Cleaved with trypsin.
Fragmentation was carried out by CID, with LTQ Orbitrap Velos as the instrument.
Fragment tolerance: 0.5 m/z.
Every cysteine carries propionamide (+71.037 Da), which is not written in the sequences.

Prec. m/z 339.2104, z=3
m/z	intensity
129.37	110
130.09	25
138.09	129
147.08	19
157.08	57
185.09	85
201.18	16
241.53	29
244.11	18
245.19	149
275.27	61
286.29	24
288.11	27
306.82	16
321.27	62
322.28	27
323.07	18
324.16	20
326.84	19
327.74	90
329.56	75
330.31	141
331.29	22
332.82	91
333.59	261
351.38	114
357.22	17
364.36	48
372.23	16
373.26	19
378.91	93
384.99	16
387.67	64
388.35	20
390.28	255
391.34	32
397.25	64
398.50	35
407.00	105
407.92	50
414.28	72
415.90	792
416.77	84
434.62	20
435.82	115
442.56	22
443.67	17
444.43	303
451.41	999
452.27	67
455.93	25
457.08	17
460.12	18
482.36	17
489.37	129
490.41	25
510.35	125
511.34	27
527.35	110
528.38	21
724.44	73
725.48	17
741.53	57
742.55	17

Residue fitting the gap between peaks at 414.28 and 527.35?
gap=113.07; residue=leucine or isoleucine (L/I); residue mass=113.08

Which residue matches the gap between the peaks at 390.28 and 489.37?
Gap of 99.09 observed, consistent with residue mass 99.07 for valine (V).

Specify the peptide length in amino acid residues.
Peptide length = 9 residues.

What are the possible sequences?
KIDGLVDKK
ID confidence: very strong

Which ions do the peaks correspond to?
ion	m/z
y1-NH3	130.09
y2^2	138.09
y4^2	245.19
y2	275.27
y6^2	330.31
parent-H2O^3	333.59
y7-H2O^2	378.91
y7^2	387.67
y3	390.28
y3+i	391.34
b4	414.28
y8^2	444.43
y4	489.37
y4+i	490.41
b5	527.35
b5+i	528.38
b7	741.53
b7+i	742.55

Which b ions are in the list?
b4, b5 and b7.

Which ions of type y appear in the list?
y2, y3, y4, y6, y7 and y8.